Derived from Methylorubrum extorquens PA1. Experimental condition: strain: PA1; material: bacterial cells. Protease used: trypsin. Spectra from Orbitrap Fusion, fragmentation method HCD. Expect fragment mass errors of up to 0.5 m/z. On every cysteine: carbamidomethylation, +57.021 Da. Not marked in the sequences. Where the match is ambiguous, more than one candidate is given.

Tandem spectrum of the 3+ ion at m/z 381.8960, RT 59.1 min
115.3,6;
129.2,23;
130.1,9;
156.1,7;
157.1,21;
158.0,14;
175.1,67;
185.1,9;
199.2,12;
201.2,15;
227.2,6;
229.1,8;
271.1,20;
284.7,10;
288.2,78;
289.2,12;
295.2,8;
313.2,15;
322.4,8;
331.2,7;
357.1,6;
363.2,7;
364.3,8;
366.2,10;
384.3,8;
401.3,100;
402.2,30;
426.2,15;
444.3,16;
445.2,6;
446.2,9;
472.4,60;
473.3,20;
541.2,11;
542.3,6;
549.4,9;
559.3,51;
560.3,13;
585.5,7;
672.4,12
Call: DSKIDLALLR (0.99)
Modifications: none | Mass error: +0.2 ppm | Matched intensity: 77% | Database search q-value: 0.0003
What each peak is: 157.1 is y1-H2O | 175.1 is y1 | 185.1 is b2-H2O | 201.2 is y3++ | 271.1 is b5-H2O++ or y2-NH3 | 288.2 is y2 | 313.2 is b3-H2O | 331.2 is b3 | 363.2 is b7-H2O++ | 384.3 is y3-NH3 | 401.3 is y3 | 402.2 is y3 M+1 | 426.2 is b4-H2O | 444.3 is b4 | 445.2 is b4 M+1 | 472.4 is y4 | 473.3 is y4 M+1 | 541.2 is b5-H2O | 559.3 is b5 | 560.3 is b5 M+1 | 585.5 is y5 | 672.4 is b6